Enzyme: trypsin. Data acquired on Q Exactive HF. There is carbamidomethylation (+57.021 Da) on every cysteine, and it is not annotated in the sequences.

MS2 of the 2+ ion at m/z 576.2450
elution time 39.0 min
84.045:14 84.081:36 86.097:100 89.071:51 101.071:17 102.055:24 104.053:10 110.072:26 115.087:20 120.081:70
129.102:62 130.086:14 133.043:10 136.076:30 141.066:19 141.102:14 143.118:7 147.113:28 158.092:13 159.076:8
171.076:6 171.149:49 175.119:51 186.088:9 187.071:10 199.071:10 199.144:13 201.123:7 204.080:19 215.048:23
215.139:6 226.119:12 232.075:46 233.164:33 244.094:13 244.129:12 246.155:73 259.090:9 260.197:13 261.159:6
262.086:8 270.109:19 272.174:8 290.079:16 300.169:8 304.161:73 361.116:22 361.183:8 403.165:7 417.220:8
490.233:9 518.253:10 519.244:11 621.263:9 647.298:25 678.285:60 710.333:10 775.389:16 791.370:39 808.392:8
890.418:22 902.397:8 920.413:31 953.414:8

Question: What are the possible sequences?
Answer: ACELGMEDAR
Probability: 0.99
Competing matches: none close

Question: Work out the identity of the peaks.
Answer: 84.045 [imm(E-H2O)]; 86.097 [imm(L/I)]; 102.055 [imm(E)]; 104.053 [imm(M)]; 133.043 [imm(C(cam))]; 158.092 [y1-NH3]; 175.119 [y1]; 204.080 [a2]; 232.075 [b2]; 246.155 [y2]; 361.116 [b3]; 361.183 [y3]; 403.165 [int CEL]; 621.263 [y5]; 678.285 [y6]; 791.370 [y7]; 902.397 [y8-H2O]; 920.413 [y8]
Likely also present: LFDKEVDER, charge 2, m/z 575.79; its peaks: 261.159 [b2]; 304.161 [y2]; 518.253 [y4]; 647.298 [y5]; 775.389 [y6]; 890.418 [y7]